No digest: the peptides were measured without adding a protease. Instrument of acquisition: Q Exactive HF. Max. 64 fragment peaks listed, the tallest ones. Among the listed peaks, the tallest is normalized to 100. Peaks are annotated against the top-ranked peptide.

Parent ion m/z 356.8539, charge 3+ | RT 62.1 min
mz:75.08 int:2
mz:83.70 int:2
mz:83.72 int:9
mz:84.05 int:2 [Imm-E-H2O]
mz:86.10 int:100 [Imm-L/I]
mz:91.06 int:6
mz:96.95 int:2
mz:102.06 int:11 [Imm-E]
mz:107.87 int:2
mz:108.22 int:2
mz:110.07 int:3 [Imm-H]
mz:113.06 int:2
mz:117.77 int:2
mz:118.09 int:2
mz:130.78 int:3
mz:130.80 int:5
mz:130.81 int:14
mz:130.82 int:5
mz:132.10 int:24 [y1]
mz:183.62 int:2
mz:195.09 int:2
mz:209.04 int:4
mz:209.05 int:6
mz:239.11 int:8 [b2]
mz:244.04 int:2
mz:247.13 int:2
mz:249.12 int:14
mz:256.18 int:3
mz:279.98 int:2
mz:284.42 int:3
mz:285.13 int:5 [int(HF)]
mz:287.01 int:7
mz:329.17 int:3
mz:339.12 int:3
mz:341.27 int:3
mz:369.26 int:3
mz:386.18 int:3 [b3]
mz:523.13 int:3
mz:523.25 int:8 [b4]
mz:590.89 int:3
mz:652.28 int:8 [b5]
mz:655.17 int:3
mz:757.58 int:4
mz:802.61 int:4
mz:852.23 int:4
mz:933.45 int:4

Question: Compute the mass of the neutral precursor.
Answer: 1067.540 Da [(m/z − 1.00728) × 3].

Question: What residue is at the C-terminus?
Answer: Leucine or isoleucine, symbol L/I.

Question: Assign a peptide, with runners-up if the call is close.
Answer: THFHELTAL, 99%

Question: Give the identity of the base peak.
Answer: m/z 86.10, ion Imm-L/I, the immonium ion of leucine or isoleucine.